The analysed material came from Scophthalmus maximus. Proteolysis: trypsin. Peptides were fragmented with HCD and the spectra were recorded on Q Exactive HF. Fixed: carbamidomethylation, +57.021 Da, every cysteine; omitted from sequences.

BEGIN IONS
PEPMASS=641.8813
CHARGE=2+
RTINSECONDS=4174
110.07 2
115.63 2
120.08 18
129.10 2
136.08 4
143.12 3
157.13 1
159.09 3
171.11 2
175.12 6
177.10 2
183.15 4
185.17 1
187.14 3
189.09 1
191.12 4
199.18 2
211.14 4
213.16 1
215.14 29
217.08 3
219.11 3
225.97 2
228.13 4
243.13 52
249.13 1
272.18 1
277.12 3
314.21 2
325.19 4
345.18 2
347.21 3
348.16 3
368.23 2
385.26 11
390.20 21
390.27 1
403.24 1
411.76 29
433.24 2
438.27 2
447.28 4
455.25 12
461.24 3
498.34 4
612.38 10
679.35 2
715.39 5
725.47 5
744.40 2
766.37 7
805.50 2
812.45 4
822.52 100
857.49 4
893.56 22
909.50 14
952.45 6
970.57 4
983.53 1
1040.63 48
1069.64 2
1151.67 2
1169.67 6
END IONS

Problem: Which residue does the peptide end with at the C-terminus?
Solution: That is arginine (R).

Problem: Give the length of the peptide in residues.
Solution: Residues: 11.

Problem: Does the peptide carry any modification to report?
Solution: No modification to report.

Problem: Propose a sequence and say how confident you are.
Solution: IEFAPLNIPLR
Match confidence: 99%

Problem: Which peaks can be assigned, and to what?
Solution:
822.52	y7
243.13	b2
1040.63	y9
215.14	a2
411.76	y7++
893.56	y8
390.20	b3
120.08	Imm-F
385.26	y3
612.38	y5
1169.67	y10
175.12	y1
725.47	y6
447.28	y8++
325.19	int PLN
183.15	int PL-CO
228.13	int LN
191.12	int FA-CO
498.34	y4
211.14	int PL
461.24	b4
348.16	int EFA
277.12	int EF
219.11	int FA
805.50	y7-NH3
438.27	int PLNI
433.24	a4
368.23	y3-NH3
249.13	int EF-CO

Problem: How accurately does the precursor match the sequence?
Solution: The expected m/z is 641.8795, making the error +2.8 ppm.